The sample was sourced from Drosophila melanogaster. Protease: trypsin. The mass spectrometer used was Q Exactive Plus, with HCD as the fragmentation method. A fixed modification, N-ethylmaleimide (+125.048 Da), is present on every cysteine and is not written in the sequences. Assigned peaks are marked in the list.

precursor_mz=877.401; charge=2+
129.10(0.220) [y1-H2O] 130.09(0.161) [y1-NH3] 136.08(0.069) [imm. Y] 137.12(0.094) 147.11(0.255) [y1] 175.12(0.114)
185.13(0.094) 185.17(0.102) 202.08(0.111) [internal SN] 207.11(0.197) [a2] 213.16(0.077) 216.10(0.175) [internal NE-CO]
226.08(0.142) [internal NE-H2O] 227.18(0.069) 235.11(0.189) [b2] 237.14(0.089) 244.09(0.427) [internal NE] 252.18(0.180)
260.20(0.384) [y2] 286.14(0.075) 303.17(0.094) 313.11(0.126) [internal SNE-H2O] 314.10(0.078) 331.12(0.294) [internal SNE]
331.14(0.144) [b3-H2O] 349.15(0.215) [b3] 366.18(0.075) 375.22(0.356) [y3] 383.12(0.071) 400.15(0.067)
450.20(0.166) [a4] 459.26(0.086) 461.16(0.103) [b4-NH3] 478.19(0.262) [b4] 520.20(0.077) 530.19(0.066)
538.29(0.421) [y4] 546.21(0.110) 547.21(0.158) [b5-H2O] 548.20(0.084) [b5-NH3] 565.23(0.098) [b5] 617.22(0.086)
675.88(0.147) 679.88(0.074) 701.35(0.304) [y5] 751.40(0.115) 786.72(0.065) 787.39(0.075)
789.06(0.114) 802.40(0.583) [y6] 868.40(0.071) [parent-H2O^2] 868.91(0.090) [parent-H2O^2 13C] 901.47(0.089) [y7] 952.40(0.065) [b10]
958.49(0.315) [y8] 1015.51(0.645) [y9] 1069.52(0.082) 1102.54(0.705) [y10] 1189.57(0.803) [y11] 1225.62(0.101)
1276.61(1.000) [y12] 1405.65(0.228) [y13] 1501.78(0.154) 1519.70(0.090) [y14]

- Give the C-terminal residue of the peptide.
  K, lysine.

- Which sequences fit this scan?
  FSNESSSGGVTYYDIK (almost certain)

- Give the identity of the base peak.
  m/z 1276.61 is identified as y12, representing the last 12 residues (SSSGGVTYYDIK), charge 1+.

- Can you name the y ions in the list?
  y1, y2, y3, y4, y5, y6, y7, y8, y9, y10, y11, y12, y13 and y14.